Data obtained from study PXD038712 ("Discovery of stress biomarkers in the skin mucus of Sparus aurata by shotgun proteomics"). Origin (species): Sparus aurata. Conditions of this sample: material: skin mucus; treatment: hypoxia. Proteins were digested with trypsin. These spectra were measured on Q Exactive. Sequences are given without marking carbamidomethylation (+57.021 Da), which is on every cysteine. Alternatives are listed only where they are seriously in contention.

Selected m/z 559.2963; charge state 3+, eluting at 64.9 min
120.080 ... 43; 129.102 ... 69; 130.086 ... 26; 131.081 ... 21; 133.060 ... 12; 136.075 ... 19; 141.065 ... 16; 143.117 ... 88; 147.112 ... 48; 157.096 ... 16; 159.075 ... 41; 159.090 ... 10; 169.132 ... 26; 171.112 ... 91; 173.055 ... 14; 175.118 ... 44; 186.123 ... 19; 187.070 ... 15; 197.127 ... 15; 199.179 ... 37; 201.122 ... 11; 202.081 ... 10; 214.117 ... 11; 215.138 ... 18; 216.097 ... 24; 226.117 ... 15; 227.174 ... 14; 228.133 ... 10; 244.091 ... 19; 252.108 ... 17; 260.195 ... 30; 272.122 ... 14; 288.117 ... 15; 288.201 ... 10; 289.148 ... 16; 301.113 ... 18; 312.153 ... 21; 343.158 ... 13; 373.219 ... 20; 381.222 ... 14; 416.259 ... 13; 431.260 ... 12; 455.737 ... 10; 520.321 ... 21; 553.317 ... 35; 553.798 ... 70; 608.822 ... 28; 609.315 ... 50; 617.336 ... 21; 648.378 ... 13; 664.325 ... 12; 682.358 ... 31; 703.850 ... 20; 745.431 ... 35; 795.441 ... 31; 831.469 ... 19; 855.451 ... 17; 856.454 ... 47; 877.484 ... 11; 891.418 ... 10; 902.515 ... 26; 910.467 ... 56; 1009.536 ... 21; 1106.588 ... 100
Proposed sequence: VAVGDQPVDIEHQIR
Match confidence: high
Modifications: none | Elemental formula: C72H118N22O24 | Precursor mass error: -1.1 ppm | From protein: Dynamin-2 (DNM2, A0A671YUL6) | Residues: 143-157 | Taxon: Sparus aurata | Precursor neutral mass: 1674.867 Da | Residues whose order the peaks leave open: V1-A2, G4-Q6
Peak identities: y_9 1106.59, b_2 171.11, a_2 143.12, y_9²⁺ 553.80, internal VG-CO 129.10, y_7 910.47, y_10-NH3²⁺ 609.32, y_1 175.12, y_4 553.32, y_6 795.44, y_5 682.36, y_10-H2O²⁺ 608.82, internal PV-CO 169.13, internal DQ-CO 216.10, internal PVD 312.15, y_8 1009.54, y_12²⁺ 703.85, internal DQ 244.09, internal GDQ 301.11, internal VG 157.10, internal PV 197.13, internal QP 226.12, internal GD 173.06, internal VGD 272.12, internal AVGD 343.16, y_3 416.26, y_2 288.20, y_7²⁺ 455.74, internal AVG 228.13